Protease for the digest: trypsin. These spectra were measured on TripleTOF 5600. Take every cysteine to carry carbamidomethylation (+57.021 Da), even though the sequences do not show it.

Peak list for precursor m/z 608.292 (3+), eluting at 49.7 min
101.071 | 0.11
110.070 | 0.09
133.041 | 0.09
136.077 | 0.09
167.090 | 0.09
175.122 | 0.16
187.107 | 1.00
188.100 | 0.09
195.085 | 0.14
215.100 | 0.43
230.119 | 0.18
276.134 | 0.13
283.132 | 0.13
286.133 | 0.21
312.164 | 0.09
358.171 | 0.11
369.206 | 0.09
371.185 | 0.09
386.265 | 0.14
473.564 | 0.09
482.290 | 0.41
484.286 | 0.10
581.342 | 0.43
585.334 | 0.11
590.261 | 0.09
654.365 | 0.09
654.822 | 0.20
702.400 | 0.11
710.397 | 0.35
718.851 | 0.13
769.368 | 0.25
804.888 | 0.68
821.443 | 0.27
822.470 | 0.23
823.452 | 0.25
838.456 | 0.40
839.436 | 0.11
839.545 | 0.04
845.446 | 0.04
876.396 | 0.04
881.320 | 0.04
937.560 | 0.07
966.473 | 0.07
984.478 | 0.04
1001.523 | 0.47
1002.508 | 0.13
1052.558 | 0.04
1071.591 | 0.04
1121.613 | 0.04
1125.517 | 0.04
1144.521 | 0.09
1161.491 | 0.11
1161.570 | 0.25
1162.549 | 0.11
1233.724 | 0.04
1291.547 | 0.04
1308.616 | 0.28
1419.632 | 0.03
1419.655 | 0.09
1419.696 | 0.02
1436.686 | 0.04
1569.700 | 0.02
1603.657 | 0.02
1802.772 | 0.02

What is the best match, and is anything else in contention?
DVATQFCYQEVGHLR
Match confidence: 0.99
Could also be: none found

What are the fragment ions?
* 101.07 = imm Q
* 110.07 = imm H
* 136.08 = imm Y
* 175.12 = y1
* 187.11 = a2
* 215.10 = b2
* 276.13 = QF internal
* 482.29 = y4
* 581.34 = y5
* 654.82 = y10^2
* 710.40 = y6
* 718.85 = y11^2
* 769.37 = y12^2
* 804.89 = y13^2
* 821.44 = y7-17
* 838.46 = y7
* 984.48 = y8-17
* 1001.52 = y8
* 1144.52 = y9-17
* 1161.57 = y9
* 1308.62 = y10
* 1419.66 = y11-17
* 1436.69 = y11

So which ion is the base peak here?
m/z 187.107 is identified as a2, representing the first 2 residues (DV), charge 1+, minus CO.

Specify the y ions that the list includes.
y1, y4, y5, y6, y7, y8, y9, y10, y11, y12 and y13.